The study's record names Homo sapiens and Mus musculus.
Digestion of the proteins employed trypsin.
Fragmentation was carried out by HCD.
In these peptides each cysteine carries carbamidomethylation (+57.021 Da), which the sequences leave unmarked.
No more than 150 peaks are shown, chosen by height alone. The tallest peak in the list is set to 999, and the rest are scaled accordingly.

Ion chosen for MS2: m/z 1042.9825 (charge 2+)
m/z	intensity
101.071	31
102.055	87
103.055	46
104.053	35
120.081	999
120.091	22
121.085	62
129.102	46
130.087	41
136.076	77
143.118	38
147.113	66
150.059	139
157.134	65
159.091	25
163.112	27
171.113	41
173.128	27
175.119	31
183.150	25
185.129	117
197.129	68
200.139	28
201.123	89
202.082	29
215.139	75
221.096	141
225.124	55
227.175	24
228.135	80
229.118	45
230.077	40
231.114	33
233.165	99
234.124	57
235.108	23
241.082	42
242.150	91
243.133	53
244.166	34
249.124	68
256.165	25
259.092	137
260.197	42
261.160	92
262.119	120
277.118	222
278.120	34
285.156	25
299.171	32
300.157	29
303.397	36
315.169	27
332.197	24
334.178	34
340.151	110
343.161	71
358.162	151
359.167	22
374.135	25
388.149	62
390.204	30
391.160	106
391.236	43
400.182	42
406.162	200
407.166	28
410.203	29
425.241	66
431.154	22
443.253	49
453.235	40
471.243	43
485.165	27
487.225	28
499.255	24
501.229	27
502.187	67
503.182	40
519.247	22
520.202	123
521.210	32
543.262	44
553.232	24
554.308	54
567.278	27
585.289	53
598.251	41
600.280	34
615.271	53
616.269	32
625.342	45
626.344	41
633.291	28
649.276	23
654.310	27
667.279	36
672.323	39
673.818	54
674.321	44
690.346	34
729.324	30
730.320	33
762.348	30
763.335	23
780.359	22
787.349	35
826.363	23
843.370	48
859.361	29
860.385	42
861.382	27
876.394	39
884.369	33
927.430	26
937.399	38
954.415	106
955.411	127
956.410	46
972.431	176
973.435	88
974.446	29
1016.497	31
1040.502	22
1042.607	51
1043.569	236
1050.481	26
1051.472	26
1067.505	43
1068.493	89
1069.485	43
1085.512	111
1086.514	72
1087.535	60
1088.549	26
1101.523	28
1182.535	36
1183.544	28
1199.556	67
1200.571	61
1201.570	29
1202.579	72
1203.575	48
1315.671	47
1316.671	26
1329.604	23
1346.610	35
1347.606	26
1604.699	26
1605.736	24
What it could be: {"ELDINSDNAINFEEFLAM": "confident, 99%"}
Share of listed intensity explained: 63%
Backbone bonds with an ion: 13 of 17
Taxon: Mus musculus
Precursor neutral mass: 2083.950 Da
Termini: one end was not made by the enzyme
Residues whose order the peaks leave open: E1-L2, N8-A9, F12-E14
Fragment assignments:
120.081  immonium F
277.118  internal FE
406.162  internal FEE
972.431  b9
358.162  b3
221.096  y2
150.059  y1
259.092  internal EE
955.411  b9-NH3
520.202  internal NFEE
262.119  internal NF
185.129  internal AI
1085.512  b10
340.151  b3-H2O
954.415  b9-H2O
391.160  internal NFE
233.165  internal FL-CO
261.160  internal FL
201.123  internal LD-CO
1068.493  b10-NH3
973.435  b9 isotope
102.055  a1
228.135  internal IN
215.139  a2
1086.514  b10 isotope
343.161  internal DIN
249.124  internal FE-CO
1199.556  b11
157.134  internal AI-CO
388.149  internal SDNA
121.085  immonium F isotope
234.124  internal NF-CO
225.124  b2-H2O
585.289  b5
243.133  b2
443.253  a4
956.410  b9-NH3 isotope
229.118  internal LD
471.243  b4
1067.505  b10-H2O
241.082  internal EE-H2O
453.235  b4-H2O
230.077  internal DN
672.323  b6
1182.535  b11-NH3
787.349  b7
104.053  immonium M
278.120  internal FE isotope
334.178  y3
884.369  b8-NH3
299.171  internal NAI
521.210  internal NFEE isotope
390.204  internal EFL
974.446  b9 2nd isotope
202.082  internal NS
1183.544  b11-NH3 isotope
200.139  internal IN-CO
407.166  internal FEE isotope
315.169  internal INS
654.310  b6-H2O
567.278  b5-H2O
1604.699  b14
332.197  internal FLA
553.232  internal FEEF
1329.604  b12-NH3
519.247  internal EEFL
431.154  internal NSDN
359.167  b3 isotope